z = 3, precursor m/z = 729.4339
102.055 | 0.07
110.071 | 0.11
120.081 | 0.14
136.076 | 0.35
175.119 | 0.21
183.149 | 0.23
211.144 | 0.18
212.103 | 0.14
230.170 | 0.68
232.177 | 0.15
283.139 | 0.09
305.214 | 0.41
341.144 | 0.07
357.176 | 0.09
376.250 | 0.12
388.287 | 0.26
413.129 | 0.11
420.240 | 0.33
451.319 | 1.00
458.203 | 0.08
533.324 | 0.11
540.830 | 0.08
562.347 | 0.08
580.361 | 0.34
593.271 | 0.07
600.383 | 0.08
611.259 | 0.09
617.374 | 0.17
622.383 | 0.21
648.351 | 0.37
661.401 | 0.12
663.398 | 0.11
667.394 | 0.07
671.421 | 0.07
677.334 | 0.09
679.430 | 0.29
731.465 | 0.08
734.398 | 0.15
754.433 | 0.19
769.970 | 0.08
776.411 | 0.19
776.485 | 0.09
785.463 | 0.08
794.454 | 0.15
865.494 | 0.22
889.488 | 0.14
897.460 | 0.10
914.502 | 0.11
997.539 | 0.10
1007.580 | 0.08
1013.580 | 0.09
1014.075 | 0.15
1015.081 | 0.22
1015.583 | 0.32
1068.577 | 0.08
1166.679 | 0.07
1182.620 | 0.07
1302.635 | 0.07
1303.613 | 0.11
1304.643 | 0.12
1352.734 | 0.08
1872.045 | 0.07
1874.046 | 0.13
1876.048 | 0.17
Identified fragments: y1 at 451.319; y2 at 580.361; y3 at 679.430; y4 at 794.454; y5 at 865.494; y8^2+ at 769.970; b1 at 420.240; b2 at 533.324; b3 at 648.351; b4 at 776.411; b5 at 889.488; b6^2+ at 661.401; b8^2+ at 754.433; y2-H2O at 562.347; int. LDQ at 357.176; immonium E at 102.055; tag ion at 305.214
Putative IDs:
* [TMTpro]-DLDQLK[TMTpro]ADVEK[TMTpro] - 0.99
Molecular formula: C78[13C]21H167N17[15N]6O30; Intensity explained: 39%; Backbone bonds with an ion: 10 of 10; Neutral mass: 2185.280 Da

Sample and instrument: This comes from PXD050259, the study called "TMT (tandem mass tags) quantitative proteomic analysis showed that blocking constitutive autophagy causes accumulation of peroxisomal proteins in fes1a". Sample from Arabidopsis thaliana. Recorded for this sample: material: seedlings; medium: MS solid medium. Digest: trypsin. Tandem mass spectra were obtained on Q Exactive HF by means of HCD fragmentation.